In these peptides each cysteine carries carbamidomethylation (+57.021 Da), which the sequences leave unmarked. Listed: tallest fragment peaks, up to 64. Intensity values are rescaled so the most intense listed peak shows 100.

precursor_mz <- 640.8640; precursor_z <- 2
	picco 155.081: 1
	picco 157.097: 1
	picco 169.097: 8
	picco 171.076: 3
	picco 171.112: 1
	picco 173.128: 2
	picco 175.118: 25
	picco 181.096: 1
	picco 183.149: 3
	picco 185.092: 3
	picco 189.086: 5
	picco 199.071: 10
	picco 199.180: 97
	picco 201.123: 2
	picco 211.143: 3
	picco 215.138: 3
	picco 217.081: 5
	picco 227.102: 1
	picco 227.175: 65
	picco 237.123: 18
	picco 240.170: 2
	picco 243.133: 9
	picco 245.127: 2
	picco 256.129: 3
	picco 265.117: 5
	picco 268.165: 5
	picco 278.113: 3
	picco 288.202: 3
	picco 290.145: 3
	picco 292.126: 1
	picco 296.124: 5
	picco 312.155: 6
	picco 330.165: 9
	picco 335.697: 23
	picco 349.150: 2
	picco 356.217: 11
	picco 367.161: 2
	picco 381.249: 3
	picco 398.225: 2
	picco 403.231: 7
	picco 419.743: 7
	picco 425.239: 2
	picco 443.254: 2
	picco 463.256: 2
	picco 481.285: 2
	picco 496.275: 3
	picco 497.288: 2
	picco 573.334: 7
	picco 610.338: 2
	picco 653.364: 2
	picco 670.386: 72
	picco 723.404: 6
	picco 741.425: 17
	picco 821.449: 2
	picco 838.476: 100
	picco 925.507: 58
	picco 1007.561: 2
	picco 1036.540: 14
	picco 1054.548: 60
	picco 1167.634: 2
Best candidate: LLESPAPGIIDR, firm
Modified residues: none | Elemental formula: C57H97N15O18 | Error: -0.1 ppm | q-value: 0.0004 | Order not shown by the fragments: G8-I9
Peak assignments:
	picco 155.081: 1 int. PG
	picco 157.097: 1 int. SP-CO
	picco 169.097: 8 int. PA
	picco 171.076: 3 none
	picco 171.112: 1 int. GI
	picco 173.128: 2 none
	picco 175.118: 25 y1
	picco 181.096: 1 none
	picco 183.149: 3 none
	picco 185.092: 3 int. SP
	picco 189.086: 5 int. ES-CO
	picco 199.071: 10 int. ES-H2O
	picco 199.180: 97 a2
	picco 201.123: 2 none
	picco 211.143: 3 none
	picco 215.138: 3 int. LE-CO
	picco 217.081: 5 int. ES
	picco 227.102: 1 none
	picco 227.175: 65 b2
	picco 237.123: 18 none
	picco 240.170: 2 none
	picco 243.133: 9 int. LE
	picco 245.127: 2 none
	picco 256.129: 3 int. SPA
	picco 265.117: 5 none
	picco 268.165: 5 int. PGI
	picco 278.113: 3 none
	picco 288.202: 3 none
	picco 290.145: 3 y2
	picco 292.126: 1 none
	picco 296.124: 5 none
	picco 312.155: 6 int. LES-H2O
	picco 330.165: 9 int. LES
	picco 335.697: 23 y6²⁺
	picco 349.150: 2 none
	picco 356.217: 11 b3
	picco 367.161: 2 none
	picco 381.249: 3 int. PGII
	picco 398.225: 2 none
	picco 403.231: 7 y3
	picco 419.743: 7 y8²⁺
	picco 425.239: 2 b4-H2O
	picco 443.254: 2 none
	picco 463.256: 2 y9²⁺
	picco 481.285: 2 none
	picco 496.275: 3 int. PGIID
	picco 497.288: 2 none
	picco 573.334: 7 y5
	picco 610.338: 2 none
	picco 653.364: 2 y6-NH3
	picco 670.386: 72 y6
	picco 723.404: 6 none
	picco 741.425: 17 y7
	picco 821.449: 2 y8-NH3
	picco 838.476: 100 y8
	picco 925.507: 58 y9
	picco 1007.561: 2 none
	picco 1036.540: 14 y10-H2O
	picco 1054.548: 60 y10
	picco 1167.634: 2 y11

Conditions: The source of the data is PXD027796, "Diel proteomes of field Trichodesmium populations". The sample: organism: Trichodesmium; material: colonies of mixed morphology; setting: open ocean surface, subtropical Atlantic; extract: SDS protein extract, tryptic digest. The proteins had been digested by trypsin. Spectrometer: Q Exactive HF.